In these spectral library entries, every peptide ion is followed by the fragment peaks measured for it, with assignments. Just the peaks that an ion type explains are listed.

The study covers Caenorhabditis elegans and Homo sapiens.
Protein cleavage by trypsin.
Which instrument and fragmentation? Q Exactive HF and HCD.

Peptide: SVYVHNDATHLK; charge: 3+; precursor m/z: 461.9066
Mz:110.072 abundance:54 ion:immonium H
Mz:129.103 abundance:28 ion:y1-H2O
Mz:130.087 abundance:21 ion:y1-NH3
Mz:136.076 abundance:30 ion:immonium Y
Mz:147.113 abundance:42 ion:y1
Mz:159.113 abundance:100 ion:a2
Mz:169.098 abundance:4 ion:b2-H2O
Mz:187.108 abundance:11 ion:b2
Mz:235.144 abundance:15 ion:internal-VY-CO
Mz:237.136 abundance:5 ion:internal-VH
Mz:239.115 abundance:2 ion:internal-TH
Mz:251.152 abundance:4 ion:internal-HL
Mz:252.109 abundance:8 ion:internal-HN
Mz:260.197 abundance:16 ion:y2
Mz:263.139 abundance:2 ion:internal-VY
Mz:367.140 abundance:2 ion:internal-HND
Mz:397.258 abundance:4 ion:y3
Mz:400.200 abundance:7 ion:internal-YVH
Mz:459.730 abundance:3 ion:y8-NH3++
Mz:468.239 abundance:26 ion:y8++
Mz:517.774 abundance:3 ion:y9++
Mz:599.307 abundance:4 ion:y10++
Mz:684.372 abundance:3 ion:y6
Mz:798.414 abundance:10 ion:y7
Mz:935.469 abundance:6 ion:y8
Est. probability: 99%

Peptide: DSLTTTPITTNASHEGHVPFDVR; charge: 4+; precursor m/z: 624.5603
Mz:175.072 abundance:16 ion:a2
Mz:175.121 abundance:15 ion:y1
Mz:181.098 abundance:4 ion:internal-TP-H2O
Mz:183.149 abundance:34 ion:internal-PI-CO
Mz:185.055 abundance:5 ion:b2-H2O
Mz:185.092 abundance:21 ion:internal-TT-H2O
Mz:187.108 abundance:14 ion:internal-DV-CO
Mz:187.143 abundance:7 ion:internal-LT-CO
Mz:199.107 abundance:7 ion:internal-TP
Mz:203.067 abundance:16 ion:b2
Mz:203.101 abundance:9 ion:internal-TT
Mz:211.144 abundance:12 ion:internal-PI
Mz:215.102 abundance:4 ion:internal-DV
Mz:215.139 abundance:11 ion:internal-LT
Mz:274.187 abundance:100 ion:y2
Mz:294.181 abundance:4 ion:internal-TPI-H2O
Mz:298.140 abundance:22 ion:b3-H2O
Mz:312.191 abundance:8 ion:internal-TPI
Mz:316.149 abundance:6 ion:b3
Mz:317.173 abundance:11 ion:y5++
Mz:360.154 abundance:8 ion:internal-PFD
Mz:399.185 abundance:5 ion:b4-H2O
Mz:417.196 abundance:6 ion:b4
Mz:596.789 abundance:5 ion:y10++
Mz:601.283 abundance:6 ion:b6-H2O
Mz:615.329 abundance:4 ion:y5-H2O
Mz:626.319 abundance:16 ion:y17+++
Mz:633.336 abundance:64 ion:y5
Mz:640.307 abundance:5 ion:y11++
Mz:675.832 abundance:5 ion:y12++
Mz:732.413 abundance:10 ion:y6
Mz:732.846 abundance:6 ion:y13++
Mz:783.373 abundance:15 ion:y14++
Mz:825.394 abundance:4 ion:y15-NH3++
Mz:829.423 abundance:5 ion:b8
Mz:833.901 abundance:28 ion:y15++
Mz:890.437 abundance:18 ion:y16++
Mz:926.482 abundance:13 ion:y8
Mz:938.967 abundance:17 ion:y17++
Mz:1055.525 abundance:7 ion:y9
Mz:1192.579 abundance:5 ion:y10
Mz:1279.603 abundance:6 ion:y11
Est. probability: 99%

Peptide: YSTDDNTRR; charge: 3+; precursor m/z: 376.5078
Mz:87.056 abundance:2 ion:immonium N
Mz:88.040 abundance:3 ion:immonium D
Mz:112.087 abundance:7 ion:immonium R-NH3
Mz:136.076 abundance:100 ion:immonium Y
Mz:158.093 abundance:3 ion:y1-NH3
Mz:175.119 abundance:24 ion:y1
Mz:223.107 abundance:9 ion:a2
Mz:251.102 abundance:2 ion:b2
Mz:265.146 abundance:3 ion:y4-NH3++
Mz:273.659 abundance:23 ion:y4++
Mz:331.172 abundance:20 ion:y5++
Mz:388.685 abundance:6 ion:y6++
Mz:415.240 abundance:2 ion:y3-NH3
Mz:439.210 abundance:15 ion:y7++
Mz:473.720 abundance:2 ion:y8-H2O++
Mz:482.726 abundance:25 ion:y8++
Mz:529.288 abundance:2 ion:y4-NH3
Mz:644.313 abundance:3 ion:y5-NH3
Mz:759.337 abundance:4 ion:y6-NH3
Est. probability: 99%

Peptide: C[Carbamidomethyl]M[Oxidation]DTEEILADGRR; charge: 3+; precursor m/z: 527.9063
Mz:112.087 abundance:13 ion:immonium R-NH3
Mz:133.043 abundance:30 ion:a1
Mz:158.093 abundance:13 ion:y1-NH3
Mz:175.119 abundance:100 ion:y1
Mz:194.625 abundance:41 ion:y3++
Mz:244.074 abundance:11 ion:b2-CH4SO
Mz:388.241 abundance:16 ion:y3
Mz:400.739 abundance:26 ion:y7++
Mz:465.264 abundance:24 ion:y8++
Mz:529.781 abundance:29 ion:y9++
Mz:557.276 abundance:13 ion:y5-NH3
Mz:580.310 abundance:45 ion:y10++
Mz:628.812 abundance:16 ion:y11-H2O++
Mz:637.822 abundance:58 ion:y11++
Mz:670.369 abundance:18 ion:y6-NH3
Est. probability: 99%